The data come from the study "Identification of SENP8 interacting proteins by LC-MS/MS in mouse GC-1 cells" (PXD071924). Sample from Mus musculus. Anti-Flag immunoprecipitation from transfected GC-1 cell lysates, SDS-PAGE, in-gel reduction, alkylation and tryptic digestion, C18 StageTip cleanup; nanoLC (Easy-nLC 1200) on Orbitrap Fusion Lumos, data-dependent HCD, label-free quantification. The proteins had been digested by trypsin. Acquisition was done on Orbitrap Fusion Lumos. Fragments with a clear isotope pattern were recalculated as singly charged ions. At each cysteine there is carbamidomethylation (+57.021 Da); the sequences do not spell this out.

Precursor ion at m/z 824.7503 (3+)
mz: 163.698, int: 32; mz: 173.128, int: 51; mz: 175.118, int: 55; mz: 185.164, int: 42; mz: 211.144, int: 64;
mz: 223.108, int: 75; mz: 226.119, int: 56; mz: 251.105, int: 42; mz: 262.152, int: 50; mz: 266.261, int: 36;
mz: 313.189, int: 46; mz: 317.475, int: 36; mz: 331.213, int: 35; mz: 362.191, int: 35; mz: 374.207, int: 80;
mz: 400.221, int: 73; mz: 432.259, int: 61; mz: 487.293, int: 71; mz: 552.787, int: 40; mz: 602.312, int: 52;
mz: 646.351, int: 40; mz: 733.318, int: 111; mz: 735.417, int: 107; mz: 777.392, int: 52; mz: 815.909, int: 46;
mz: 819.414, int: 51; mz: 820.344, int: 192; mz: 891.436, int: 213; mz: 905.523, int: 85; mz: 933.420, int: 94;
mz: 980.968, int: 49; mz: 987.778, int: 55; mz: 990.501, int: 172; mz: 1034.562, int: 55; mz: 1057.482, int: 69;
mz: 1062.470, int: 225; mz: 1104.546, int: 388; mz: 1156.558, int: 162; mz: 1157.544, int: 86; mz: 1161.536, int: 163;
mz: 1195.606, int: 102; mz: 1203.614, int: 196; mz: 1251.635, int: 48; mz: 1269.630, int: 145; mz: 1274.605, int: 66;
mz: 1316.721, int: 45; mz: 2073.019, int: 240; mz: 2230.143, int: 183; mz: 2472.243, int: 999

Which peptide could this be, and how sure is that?
DKGVLQDGEDVLVNVNMVDKER
Est. probability: 0.99
Not ruled out: none found

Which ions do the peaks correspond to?
2472.243 -> prec, 1104.546 -> y9, 2073.019 -> y18, 891.436 -> y7, 1203.614 -> y10, 990.501 -> y8, 1156.558 -> b11, 1269.630 -> b12, 400.221 -> b4, 1057.482 -> b10, 432.259 -> y3, 226.119 -> b2-H2O, 175.118 -> y1, 777.392 -> y6, 602.312 -> y10^2, 1251.635 -> b12-H2O, 313.189 -> internal-VNV, 1316.721 -> y11, 552.787 -> y9^2, 646.351 -> y5